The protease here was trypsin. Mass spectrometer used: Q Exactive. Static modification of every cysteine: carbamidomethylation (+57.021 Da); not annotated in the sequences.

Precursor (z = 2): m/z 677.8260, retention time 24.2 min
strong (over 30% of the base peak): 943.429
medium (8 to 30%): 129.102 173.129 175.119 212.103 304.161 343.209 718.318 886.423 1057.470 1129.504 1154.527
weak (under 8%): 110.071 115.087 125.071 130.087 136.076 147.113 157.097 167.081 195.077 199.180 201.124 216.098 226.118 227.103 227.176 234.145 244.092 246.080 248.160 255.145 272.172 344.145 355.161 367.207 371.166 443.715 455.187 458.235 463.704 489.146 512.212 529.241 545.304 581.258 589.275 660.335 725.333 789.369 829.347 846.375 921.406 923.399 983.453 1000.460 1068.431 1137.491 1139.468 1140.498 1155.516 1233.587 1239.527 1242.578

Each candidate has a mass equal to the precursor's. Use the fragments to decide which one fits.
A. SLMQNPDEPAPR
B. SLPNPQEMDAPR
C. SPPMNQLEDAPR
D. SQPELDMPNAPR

(B)
Matching the b and y ions to the spectrum gives 5 for A, 12 for B, 4 for C and 4 for D.

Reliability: very high, 99%
Matched peaks: y(1)+ = 175.119 | y(2)+ = 272.172 | y(3)+ = 343.209 | y(4)+ = 458.235 | y(5)+ = 589.275 | y(6)+ = 718.318 | y(7)+ = 846.375 | y(8)+ = 943.429 | y(9)+ = 1057.470 | y(9)++ = 529.241 | y(10)+ = 1154.527 | b(2)+ = 201.124 | y(2)-NH3+ = 255.145 | y(7)-NH3+ = 829.347 | y(8)-NH3++ = 463.704 | y(10)-NH3+ = 1137.491 | a(2)+ = 173.129 | int(PN) = 212.103 | int(PQ) = 226.118 | int(PQE) = 355.161
Further peaks fit a co-eluting peptide: ILENPEDIQER (2+), giving b(2)+ = 227.176 | y(2)+ = 304.161 | y(4)+ = 545.304 | y(5)+ = 660.335 | y(6)+ = 789.369 | y(7)+ = 886.423 | y(9)+ = 1129.504